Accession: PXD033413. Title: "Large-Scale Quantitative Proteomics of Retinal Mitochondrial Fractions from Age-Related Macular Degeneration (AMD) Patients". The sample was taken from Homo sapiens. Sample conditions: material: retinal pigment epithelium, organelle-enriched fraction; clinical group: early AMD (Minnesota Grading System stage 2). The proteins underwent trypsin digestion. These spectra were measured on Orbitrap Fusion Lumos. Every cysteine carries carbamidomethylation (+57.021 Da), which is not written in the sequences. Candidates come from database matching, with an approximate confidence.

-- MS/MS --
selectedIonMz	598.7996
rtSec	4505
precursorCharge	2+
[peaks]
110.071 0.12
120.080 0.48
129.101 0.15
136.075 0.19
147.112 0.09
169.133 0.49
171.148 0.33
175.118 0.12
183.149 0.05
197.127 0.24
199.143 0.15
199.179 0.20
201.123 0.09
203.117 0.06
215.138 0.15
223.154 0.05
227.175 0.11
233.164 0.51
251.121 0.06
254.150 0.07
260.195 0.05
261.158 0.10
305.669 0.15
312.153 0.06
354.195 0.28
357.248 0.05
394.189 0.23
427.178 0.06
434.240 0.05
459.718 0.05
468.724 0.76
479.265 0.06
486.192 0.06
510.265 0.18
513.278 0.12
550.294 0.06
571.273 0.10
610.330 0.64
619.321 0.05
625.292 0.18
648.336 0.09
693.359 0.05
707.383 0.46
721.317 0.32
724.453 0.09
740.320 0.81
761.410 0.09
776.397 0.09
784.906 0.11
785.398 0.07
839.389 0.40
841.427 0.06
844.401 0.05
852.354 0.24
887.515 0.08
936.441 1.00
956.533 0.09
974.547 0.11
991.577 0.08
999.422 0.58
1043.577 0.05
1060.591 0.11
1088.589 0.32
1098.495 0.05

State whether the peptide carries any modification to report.
None to report.

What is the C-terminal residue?
Arginine [R].

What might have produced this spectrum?
FLPVDDTSFR, 99%

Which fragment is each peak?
{"y8": 936.44, "y6": 740.32, "y8^2": 468.72, "a2": 233.16, "imm F": 120.08, "y7": 839.39, "y5": 625.29, "y4": 510.27, "y1": 175.12, "b2": 261.16, "int. PVDD": 427.18, "int. PVD": 312.15, "y8-H2O^2": 459.72}

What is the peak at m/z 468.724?
m/z 468.724 is labelled y8^2, which refers to the last 8 residues (PVDDTSFR), charge 2+.

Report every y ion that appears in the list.
y1, y4, y5, y6, y7 and y8.

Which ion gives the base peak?
m/z 936.441 = y8; the last 8 residues (PVDDTSFR), charge 1+.

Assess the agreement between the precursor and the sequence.
Calculation gives m/z 598.8009, hence an error of -2.2 ppm.